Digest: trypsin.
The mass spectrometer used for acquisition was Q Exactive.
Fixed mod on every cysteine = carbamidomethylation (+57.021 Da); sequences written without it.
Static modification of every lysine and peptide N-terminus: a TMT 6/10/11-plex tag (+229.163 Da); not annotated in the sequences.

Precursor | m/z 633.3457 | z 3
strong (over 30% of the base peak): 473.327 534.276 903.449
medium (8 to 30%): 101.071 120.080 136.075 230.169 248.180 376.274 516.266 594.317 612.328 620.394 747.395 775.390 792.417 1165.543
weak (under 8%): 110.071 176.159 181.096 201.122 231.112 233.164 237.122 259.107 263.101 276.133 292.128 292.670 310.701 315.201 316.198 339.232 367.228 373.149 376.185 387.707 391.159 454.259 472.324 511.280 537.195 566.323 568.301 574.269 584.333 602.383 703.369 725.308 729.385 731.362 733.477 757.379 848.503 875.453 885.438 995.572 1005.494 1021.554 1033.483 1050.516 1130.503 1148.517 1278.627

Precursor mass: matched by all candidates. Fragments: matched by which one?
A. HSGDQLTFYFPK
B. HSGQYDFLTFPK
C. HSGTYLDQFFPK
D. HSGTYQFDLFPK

The peptide is HSGTYQFDLFPK (D). b and y ions with a match: 8 for A, 8 for B, 10 for C and 16 for D.

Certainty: 99%
Peak labels: 473.327 = y2, 903.449 = b6, 1165.543 = b8, 120.080 = imm F, 612.328 = b4, 376.274 = y1, 136.075 = imm Y, 775.390 = b5, 747.395 = a5, 230.169 = cleaved tag, 594.317 = b4-H2O, 620.394 = y3, 101.071 = imm Q, 367.228 = b1, 757.379 = b5-H2O, 1148.517 = b8-NH3, 875.453 = a6, 292.128 = int(YQ), 885.438 = b6-H2O, 110.071 = imm H, 1050.516 = b7, 391.159 = int(QFD), 454.259 = b2, 733.477 = y4, 263.101 = int(FD), 848.503 = y5, 584.333 = a4, 574.269 = b8-H2O^2, 511.280 = b3, 995.572 = y6, 339.232 = a1, 310.701 = y3^2, 1278.627 = b9, 602.383 = y3-H2O, 1033.483 = b7-NH3, 376.185 = int(FDL), 276.133 = int(QF)